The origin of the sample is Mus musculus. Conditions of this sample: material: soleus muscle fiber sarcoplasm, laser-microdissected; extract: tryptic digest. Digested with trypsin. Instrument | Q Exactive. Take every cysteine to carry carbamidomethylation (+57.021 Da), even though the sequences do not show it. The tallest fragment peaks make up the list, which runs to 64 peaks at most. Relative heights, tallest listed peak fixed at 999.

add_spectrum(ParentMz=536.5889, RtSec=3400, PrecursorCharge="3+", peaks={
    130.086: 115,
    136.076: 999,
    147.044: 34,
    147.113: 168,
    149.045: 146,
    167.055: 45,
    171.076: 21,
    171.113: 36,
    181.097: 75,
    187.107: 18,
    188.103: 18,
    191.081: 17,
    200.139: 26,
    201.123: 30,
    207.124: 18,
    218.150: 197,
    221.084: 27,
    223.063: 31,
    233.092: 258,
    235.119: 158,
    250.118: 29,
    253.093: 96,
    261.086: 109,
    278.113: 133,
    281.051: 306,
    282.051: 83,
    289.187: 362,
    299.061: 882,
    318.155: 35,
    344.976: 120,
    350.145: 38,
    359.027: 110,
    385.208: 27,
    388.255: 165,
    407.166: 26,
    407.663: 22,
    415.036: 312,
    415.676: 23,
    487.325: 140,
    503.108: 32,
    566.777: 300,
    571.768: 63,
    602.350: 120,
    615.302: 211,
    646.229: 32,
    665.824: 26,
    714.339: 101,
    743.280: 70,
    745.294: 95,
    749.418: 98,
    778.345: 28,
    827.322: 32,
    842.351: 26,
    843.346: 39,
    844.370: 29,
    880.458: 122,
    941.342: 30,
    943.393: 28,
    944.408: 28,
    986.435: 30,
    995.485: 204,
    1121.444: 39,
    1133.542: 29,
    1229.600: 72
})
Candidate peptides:
#1 YNTPHDMFDVVAAK (0.99)
Formula: C72H106N18O22S
Monoisotopic mass: 1606.7450 Da
Precursor mass error: -0.1 ppm
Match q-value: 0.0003
Stretches of unproven order: Y1-N2
Matched peaks: y1-NH3 = 130.086 | imm(Y) = 136.076 | y1 = 147.113 | int. VA = 171.113 | y2-H2O = 200.139 | y2-NH3 = 201.123 | int. PH-CO = 207.124 | y2 = 218.150 | int. PH = 235.119 | a2 = 250.118 | int. HD = 253.093 | b2-NH3 = 261.086 | b2 = 278.113 | y3 = 289.187 | int. PHD = 350.145 | int. DVVA = 385.208 | y4 = 388.255 | y5 = 487.325 | y10++ = 566.777 | y6 = 602.350 | y11++ = 615.302 | y12++ = 665.824 | y13-NH3++ = 714.339 | int. PHDMFD = 743.280 | y7 = 749.418 | y8 = 880.458 | y9 = 995.485 | b9 = 1121.444 | y11 = 1229.600